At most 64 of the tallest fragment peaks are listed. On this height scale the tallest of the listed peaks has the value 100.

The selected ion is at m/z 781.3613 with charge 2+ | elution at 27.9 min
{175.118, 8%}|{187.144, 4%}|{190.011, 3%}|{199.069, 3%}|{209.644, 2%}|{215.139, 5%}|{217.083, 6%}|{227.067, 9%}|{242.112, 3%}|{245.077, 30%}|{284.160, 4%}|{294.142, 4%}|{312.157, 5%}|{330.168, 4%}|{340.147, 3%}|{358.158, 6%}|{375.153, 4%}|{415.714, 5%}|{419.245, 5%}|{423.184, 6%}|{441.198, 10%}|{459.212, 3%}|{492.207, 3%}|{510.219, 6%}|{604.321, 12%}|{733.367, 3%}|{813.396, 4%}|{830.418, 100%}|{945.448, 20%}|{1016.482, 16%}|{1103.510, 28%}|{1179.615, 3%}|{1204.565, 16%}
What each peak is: 175.118: y1, 187.144: LT-CO internal, 215.139: LT internal, 217.083: a2, 227.067: b2-H2O, 245.077: b2, 330.168: a3, 340.147: b3-H2O, 358.158: b3, 375.153: TSAD internal, 415.714: y7(2+), 419.245: y3, 441.198: b4-H2O, 459.212: b4, 604.321: y5, 733.367: y6, 813.396: y7-NH3, 830.418: y7, 945.448: y8, 1016.482: y9, 1103.510: y10, 1204.565: y11
Sequence: EDLTSADPEGQIMR
Posterior probability: 99%
Also possible: n/a
Modifications: none
Theoretical neutral mass: 1560.7090 Da
Matched intensity: 88%
Observed mass: 1560.708 Da
Residues the ladder does not order: E1-D2, G10-Q11, I12-M13

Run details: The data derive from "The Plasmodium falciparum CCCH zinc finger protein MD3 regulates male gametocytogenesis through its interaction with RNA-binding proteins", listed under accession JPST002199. Conditions of this sample: organism: Plasmodium falciparum. The digest was prepared with trypsin. Note that fragmentation was by HCD.